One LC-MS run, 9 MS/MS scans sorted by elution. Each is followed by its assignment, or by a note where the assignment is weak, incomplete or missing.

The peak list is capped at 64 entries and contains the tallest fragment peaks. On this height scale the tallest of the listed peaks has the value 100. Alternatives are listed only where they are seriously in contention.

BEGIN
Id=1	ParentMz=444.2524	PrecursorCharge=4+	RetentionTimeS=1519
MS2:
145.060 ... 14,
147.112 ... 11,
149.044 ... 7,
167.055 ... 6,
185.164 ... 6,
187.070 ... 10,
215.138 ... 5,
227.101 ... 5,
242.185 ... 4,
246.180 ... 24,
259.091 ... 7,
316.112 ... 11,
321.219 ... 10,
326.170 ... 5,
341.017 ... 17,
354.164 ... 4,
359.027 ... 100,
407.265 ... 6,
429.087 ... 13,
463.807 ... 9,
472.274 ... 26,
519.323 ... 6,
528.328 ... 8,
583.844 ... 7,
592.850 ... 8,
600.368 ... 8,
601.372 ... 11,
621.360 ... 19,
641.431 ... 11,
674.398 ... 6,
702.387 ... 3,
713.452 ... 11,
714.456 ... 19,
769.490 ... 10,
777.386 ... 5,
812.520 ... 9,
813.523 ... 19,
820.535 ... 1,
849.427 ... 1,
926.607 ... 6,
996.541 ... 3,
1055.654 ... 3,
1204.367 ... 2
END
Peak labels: y1 +K (147.112); y2 +V (246.180); y6 (641.431); y6^2+ (321.219); y8 +GA (769.490); a2 (145.060)
Peptide: GDIPDHSIAVGAPAKVVK
Assignment confidence: tentative
Observed mass: 1772.980 Da
Likely interfering peptide: SGEEIVLKPEVK, charge 3, m/z 443.25; its peaks: y4 (472.274); y5 (600.368); y6 (713.452); y7 (812.520)

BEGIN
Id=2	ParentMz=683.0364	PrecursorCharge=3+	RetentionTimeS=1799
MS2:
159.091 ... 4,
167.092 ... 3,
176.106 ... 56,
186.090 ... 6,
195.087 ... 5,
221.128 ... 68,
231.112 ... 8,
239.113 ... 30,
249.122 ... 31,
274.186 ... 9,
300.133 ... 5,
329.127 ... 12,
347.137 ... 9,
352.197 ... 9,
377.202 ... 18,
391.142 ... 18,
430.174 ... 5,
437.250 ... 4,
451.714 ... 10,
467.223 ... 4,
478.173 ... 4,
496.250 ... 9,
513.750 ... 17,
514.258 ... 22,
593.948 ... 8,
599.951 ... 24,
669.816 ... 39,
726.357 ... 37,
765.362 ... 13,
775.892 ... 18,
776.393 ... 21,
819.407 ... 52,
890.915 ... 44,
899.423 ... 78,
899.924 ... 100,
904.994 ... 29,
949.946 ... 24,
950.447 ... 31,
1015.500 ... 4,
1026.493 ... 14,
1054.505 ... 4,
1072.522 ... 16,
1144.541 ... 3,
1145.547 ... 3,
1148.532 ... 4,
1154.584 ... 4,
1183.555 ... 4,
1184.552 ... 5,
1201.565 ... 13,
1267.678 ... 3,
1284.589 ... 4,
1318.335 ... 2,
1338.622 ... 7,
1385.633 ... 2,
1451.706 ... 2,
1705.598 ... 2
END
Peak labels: y2 +VR (274.186); y10 (1026.493); y10^2+ (513.750); y11 +K (1154.584); y12 +L (1267.678); y17^2+ (904.994); b2 +TH (239.113); b3 +L (352.197); b4 +D (467.223); y5-NH3 (514.258)
Peptide: THLDTVLLKHAESAGAEVR
Assignment confidence: fairly confident
PTMs: none
Formula: C88H147N27O29
Precursor error: +0.8 ppm
Organism: Mycolicibacterium smegmatis
Observed mass: 2046.087 Da

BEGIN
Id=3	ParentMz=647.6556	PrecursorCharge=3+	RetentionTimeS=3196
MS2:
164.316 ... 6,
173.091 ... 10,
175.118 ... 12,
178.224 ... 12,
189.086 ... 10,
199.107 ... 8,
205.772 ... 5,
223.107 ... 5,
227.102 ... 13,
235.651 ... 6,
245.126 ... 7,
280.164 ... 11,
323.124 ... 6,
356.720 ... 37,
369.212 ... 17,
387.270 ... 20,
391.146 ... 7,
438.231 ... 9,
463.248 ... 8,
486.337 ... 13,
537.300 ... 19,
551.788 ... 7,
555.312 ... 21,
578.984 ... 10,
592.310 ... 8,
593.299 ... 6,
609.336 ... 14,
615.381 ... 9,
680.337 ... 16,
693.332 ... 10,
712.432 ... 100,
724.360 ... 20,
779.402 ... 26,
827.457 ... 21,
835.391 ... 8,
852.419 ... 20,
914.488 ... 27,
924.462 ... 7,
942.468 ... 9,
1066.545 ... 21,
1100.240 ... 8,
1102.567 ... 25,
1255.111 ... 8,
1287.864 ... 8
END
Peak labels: y1 +R (175.118); y5 (609.336); y6 +D (724.360); y7 +Q (852.419); b7 (680.337); b8 +V (779.402); b9 +Y (942.468); y5-NH3 (592.310); y7-NH3 (835.391); b9-H2O (924.462)
Peptide: SVAHDVAVYFQDSYLAR
Assignment confidence: fairly confident
PTMs: none
Formula: C88H129N23O27
Precursor error: +1.1 ppm
Organism: Mycolicibacterium smegmatis
Observed mass: 1939.945 Da
Likely interfering peptide: TAPTVASVLSTSDPEVIVR, charge 3, m/z 648.02; its peaks: b2 (173.091); y3 (387.270); y4 (486.337); y5 (615.381); y6 (712.432); y7 (827.457); y8 (914.488); y10 (1102.567)

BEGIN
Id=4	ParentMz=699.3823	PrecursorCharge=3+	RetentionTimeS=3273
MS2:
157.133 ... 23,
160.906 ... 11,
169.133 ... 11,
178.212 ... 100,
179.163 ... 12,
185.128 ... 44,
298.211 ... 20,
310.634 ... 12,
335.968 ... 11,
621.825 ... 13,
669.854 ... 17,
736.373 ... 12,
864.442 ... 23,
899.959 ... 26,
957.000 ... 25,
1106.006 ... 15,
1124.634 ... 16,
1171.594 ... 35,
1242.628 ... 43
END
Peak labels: y10 (1171.594); y11 +A (1242.628); y16^2+ (864.442); y17^2+ +A (899.959); b2 +LA (185.128); b3 +L (298.211); y12-NH3^2+ (669.854); a2 (157.133)
Peptide: LALAATAELAGTADELKFYK
Assignment confidence: fairly confident
PTMs: none
Formula: C96H154N22O30
Precursor error: +2.4 ppm
Organism: Mycolicibacterium smegmatis
Observed mass: 2095.125 Da

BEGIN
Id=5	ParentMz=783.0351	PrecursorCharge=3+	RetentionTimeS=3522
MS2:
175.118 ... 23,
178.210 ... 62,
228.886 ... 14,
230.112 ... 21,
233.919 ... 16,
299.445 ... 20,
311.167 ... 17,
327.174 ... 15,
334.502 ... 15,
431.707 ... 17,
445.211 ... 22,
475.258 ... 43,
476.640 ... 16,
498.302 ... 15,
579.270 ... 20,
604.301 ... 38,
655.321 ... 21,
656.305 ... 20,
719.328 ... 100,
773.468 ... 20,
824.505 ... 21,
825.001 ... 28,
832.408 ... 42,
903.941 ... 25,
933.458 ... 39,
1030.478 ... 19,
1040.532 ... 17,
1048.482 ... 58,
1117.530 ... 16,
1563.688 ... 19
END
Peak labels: y1 +R (175.118); y4 +SVN (475.258); y5 +E (604.301); y6 +D (719.328); y7 +I (832.408); y8 +T (933.458); y9 +D (1048.482); b2 +QT (230.112); y9-H2O (1030.478); b3-H2O (311.167); b6-H2O (655.321); b6-NH3 (656.305)
Peptide: QTVVNMFSYTQDTIDESVNR
Assignment confidence: fairly confident
PTMs: none
Formula: C99H155N27O37S
Precursor error: +1.6 ppm
Observed mass: 2346.083 Da

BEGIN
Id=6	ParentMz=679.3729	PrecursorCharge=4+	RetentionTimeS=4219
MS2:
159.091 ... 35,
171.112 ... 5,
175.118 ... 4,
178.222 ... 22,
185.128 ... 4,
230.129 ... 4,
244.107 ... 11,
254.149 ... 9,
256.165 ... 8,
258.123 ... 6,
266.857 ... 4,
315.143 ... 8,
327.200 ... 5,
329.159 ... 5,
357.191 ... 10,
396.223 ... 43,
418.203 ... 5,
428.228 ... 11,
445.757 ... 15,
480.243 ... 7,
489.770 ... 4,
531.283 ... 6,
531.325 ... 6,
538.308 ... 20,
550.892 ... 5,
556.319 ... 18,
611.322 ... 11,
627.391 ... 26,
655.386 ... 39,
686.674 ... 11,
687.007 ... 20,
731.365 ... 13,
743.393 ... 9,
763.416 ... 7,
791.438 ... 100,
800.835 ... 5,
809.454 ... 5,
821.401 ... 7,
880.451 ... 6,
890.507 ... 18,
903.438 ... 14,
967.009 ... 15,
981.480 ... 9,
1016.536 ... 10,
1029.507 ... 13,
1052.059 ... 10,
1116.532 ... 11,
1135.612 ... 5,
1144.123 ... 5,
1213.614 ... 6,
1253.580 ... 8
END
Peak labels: y1 +R (175.118); y4 +VKE (531.325); y6 +PY (791.438); y6^2+ (396.223); y7 +V (890.507); y7^2+ (445.757); y17^2+ (967.009); y18^2+ +V (1016.536); y19^2+ +A (1052.059); y21^2+ +AL (1144.123); b2 +LG (171.112); b3 +W (357.191); b4 +A (428.228); y9-NH3 (1135.612); internal AL (185.128); internal WA-CO (230.129); internal GW (244.107); internal AAL (256.165); internal WA (258.123); internal GWA (315.143); internal AALA (327.200); internal WAA (329.159); W immonium (159.091)
Peptide: LGWAALAVGTSHAVLDYVVPYVKER
Assignment confidence: fairly confident
PTMs: none
Formula: C127H196N32O34
Precursor error: +1.2 ppm
Observed mass: 2713.462 Da

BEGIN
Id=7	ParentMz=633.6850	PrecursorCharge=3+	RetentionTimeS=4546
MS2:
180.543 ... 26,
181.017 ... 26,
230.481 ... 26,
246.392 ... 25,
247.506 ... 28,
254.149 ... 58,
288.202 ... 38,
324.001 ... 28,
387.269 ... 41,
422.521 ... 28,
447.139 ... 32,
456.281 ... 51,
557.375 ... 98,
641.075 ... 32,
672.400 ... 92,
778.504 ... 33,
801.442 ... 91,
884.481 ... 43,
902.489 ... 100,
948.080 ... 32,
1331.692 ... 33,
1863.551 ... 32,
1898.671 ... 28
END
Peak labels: y2 +LR (288.202); y3 +V (387.269); y5 +GL (557.375); y6 +D (672.400); y7 +E (801.442); y8 +T (902.489); b5 (456.281); b3-H2O (254.149)
Peptide: ATVLAIADELTEDGLVLR
Assignment confidence: fairly confident
PTMs: none
Formula: C83H143N21O29
Precursor error: -1.5 ppm
Organism: Mycolicibacterium smegmatis
Observed mass: 1898.033 Da

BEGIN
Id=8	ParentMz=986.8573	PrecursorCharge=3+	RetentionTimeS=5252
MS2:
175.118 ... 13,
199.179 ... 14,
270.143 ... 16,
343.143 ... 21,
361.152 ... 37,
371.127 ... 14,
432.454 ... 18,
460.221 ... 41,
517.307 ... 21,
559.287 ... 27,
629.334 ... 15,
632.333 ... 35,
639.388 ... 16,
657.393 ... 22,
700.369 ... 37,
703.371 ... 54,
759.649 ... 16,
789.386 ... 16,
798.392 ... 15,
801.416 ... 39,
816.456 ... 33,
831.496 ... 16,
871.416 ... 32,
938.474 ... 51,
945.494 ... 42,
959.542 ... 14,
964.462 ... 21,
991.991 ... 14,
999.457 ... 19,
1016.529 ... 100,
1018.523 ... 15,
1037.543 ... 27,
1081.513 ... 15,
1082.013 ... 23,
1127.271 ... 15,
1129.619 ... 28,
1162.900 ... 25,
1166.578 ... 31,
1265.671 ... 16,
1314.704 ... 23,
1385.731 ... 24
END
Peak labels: y1 +R (175.118); y4 +QTL (517.307); y5 +D (632.333); y6 +A (703.371); y7 +L (816.456); y8 +E (945.494); y9 +A (1016.529); y10 +I (1129.619); y11^2+ +Q (629.334); y12 +G (1314.704); y13 +A (1385.731); b8 (831.496); b10 +AG (959.542); y19-NH3^2+ (991.991); b6-H2O (657.393); a2 (199.179)
Peptide: LLTFTVVGAGPTGVEMAGQIAELADQTLR
Assignment confidence: fairly confident
PTMs: none
Formula: C130H216N34O42S
Precursor error: -1.1 ppm
Organism: Mycolicibacterium smegmatis
Observed mass: 2957.550 Da
Likely interfering peptide: VTC(cam)VVVDISKDDPEVQFSWFVDDVEVHTAQTQPR, charge 4, m/z 987.23; its peaks: b3 (361.152); b4 (460.221); b5 (559.287); y6 (700.369); y7 (801.416); y8 (938.474); y9 (1037.543)

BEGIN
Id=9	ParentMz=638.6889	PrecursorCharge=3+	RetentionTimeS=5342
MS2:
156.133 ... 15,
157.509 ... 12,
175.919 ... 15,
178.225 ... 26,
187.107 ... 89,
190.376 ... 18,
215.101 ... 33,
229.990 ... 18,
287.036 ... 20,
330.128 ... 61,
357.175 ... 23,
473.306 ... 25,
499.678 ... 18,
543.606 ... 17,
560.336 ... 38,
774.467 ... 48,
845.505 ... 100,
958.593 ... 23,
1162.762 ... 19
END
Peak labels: y5 (473.306); y6 +S (560.336); y8 +TL (774.467); y9 +A (845.505); y10 +L (958.593); b2 +DV (215.101); b3 +D (330.128); a2 (187.107); internal DLAG (357.175)
Peptide: DVDLAGLANSLATLSGGLVK
Assignment confidence: fairly confident
PTMs: none
Formula: C83H144N22O29
Precursor error: -1.1 ppm
Observed mass: 1913.045 Da

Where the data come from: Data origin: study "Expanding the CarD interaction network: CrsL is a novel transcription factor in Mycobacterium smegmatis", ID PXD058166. Organism: Mycolicibacterium smegmatis. Sample details: material: cells; genotype: ApeB-FLAG; treatment: anhydrotetracycline induction; dose: 10 ng/mL anhydrotetracycline; time: stationary phase (24 h); medium: Middlebrook 7H9 with 0.2% glycerol and 0.05% Tween 80; extract: anti-FLAG immunoprecipitation eluate. Proteins were subjected to digestion with trypsin. Instrument used: Orbitrap Fusion Lumos. Fragmentation used: HCD.